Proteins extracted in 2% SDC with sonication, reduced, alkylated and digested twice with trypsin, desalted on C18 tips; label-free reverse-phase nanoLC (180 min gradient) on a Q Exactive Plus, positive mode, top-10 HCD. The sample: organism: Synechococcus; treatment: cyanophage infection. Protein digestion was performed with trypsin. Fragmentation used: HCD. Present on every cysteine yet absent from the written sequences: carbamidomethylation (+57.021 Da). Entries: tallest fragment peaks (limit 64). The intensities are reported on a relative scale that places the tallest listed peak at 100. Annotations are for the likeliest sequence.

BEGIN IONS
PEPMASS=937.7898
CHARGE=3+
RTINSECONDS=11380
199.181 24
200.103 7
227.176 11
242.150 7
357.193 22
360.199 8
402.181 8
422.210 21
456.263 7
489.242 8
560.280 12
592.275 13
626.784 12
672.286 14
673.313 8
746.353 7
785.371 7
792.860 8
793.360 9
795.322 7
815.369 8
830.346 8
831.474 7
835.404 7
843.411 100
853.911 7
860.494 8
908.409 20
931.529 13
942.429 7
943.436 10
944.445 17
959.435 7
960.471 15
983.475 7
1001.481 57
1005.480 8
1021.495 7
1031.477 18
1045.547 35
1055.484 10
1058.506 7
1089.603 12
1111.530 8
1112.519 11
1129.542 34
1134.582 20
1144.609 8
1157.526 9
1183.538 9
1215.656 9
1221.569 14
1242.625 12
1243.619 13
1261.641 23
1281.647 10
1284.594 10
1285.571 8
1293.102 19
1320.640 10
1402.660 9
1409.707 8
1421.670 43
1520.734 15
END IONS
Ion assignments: 199.18 a2 | 227.18 b2 | 242.15 internal LQ | 360.20 y3 | 402.18 internal QCL | 422.21 y7 2+ | 489.24 y4 | 560.28 y5 | 746.35 y6 | 785.37 b14 2+ | 843.41 y7 | 983.48 y9-H2O | 1001.48 y9 | 1021.50 b10 | 1111.53 y10-H2O | 1112.52 y10-NH3 | 1129.54 y10 | 1134.58 b11 | 1242.63 y11 | 1243.62 y11 iso1 | 1281.65 b12 | 1284.59 y23-NH3 2+ | 1293.10 y23 2+ | 1402.66 y12 | 1409.71 b13
Hits:
#1 LLPADSEHSAIFQCLQGTPWAENAR, 99%
Modifications: only the fixed ones
Calculated monoisotopic mass: 2810.3446 Da
Error: +1.1 ppm
Backbone bonds with an ion: 13 of 24
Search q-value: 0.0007
Measured neutral mass: 2810.348 Da